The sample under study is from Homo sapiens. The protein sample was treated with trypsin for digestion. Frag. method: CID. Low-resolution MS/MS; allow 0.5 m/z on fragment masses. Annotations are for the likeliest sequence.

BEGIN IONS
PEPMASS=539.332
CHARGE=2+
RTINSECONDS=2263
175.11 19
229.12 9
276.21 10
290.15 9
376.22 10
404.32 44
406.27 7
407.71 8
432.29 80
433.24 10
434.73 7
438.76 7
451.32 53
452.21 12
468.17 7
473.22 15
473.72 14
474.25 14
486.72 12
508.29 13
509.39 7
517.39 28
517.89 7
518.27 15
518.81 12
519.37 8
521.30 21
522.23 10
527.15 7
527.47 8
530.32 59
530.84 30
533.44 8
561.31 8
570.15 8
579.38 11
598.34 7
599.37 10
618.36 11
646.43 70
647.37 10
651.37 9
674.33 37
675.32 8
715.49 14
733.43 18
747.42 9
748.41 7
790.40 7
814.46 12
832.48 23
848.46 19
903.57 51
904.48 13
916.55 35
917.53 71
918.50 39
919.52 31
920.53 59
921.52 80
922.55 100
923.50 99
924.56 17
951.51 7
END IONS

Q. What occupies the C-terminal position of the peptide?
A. Arginine [R].

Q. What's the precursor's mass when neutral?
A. A neutral mass of 1076.649 Da follows from (m/z − 1.00728) × 2.

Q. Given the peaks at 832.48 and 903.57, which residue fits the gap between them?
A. The residue mass of alanine (A) is 71.04, which matches the gap of 71.09.

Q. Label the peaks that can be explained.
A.
y1 +R	175.11
y4 +SVA	432.29
y5 +E	561.31
y6 +L	674.33
b1 +[+304.2071]-V	404.32
b2 +L	517.39
b3 +E	646.43
b4 +S	733.43
b5 +V	832.48
b6 +A	903.57
y2-NH3	229.12
b4-H2O	715.49
b5-H2O	814.46
a1	376.22
a3	618.36
p-H2O^2+	530.32
y4 iso1	433.24
b3 iso1	647.37
y6 iso1	675.32
b6 iso1	904.48

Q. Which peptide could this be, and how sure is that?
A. [+304.2071]-VLESVAR, 0.98